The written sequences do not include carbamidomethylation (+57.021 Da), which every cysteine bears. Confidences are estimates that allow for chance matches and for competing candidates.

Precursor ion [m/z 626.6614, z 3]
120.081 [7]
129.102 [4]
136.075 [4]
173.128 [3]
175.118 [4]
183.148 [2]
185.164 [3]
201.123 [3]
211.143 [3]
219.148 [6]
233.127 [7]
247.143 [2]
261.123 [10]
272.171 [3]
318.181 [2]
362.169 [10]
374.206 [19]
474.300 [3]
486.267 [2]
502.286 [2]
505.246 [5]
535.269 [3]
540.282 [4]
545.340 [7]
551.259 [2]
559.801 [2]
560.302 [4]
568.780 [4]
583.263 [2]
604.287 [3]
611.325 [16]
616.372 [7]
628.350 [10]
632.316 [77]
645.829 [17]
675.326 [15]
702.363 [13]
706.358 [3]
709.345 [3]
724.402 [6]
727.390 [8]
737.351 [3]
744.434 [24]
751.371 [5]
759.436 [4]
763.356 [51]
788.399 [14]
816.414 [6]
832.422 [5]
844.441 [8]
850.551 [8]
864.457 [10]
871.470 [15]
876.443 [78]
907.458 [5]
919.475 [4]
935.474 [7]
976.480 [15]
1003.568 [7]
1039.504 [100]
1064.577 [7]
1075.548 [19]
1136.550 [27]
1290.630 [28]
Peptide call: FVDLIGDDKMQAAVTVR 99%
Molecular formula: C82H136N22O26S
Explained intensity: 19%
Source protein: RNA helicase (PPAR00522_LOCUS5932, A0A7S0UVH6)
Location: 308-324
Precursor neutral mass: 1876.962 Da
Stretches of unproven order: F1-V2, G6-D7, K9-M10, V14-V16
Annotated peaks: 120.081 [Imm-F], 175.118 [y1], 219.148 [a2], 247.143 [b2], 362.169 [b3], 474.300 [y4], 502.286 [y9²⁺], 545.340 [y5], 559.801 [y10²⁺], 616.372 [y6], 645.829 [y12²⁺], 702.363 [y13²⁺], 744.434 [y7], 816.414 [y15²⁺], 1003.568 [y9], 1290.630 [y12]
Probable second peptide in the scan: IPYLMPMTQR/2 at m/z 625.32, with 211.143 [b2], 374.206 [b3], 632.316 [y5], 763.356 [y6], 876.443 [y7], 1039.504 [y8], 1136.550 [y9]

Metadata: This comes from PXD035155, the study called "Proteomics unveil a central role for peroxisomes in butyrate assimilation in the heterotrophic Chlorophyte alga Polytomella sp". Biological source: Polytomella sp. SAG 198.80. The sample: strain: SAG 198.80; material: cells; medium: HBP medium with butyrate (1 gC/L); time: exponential growth phase. Digest: trypsin. The instrument used was Q Exactive HF.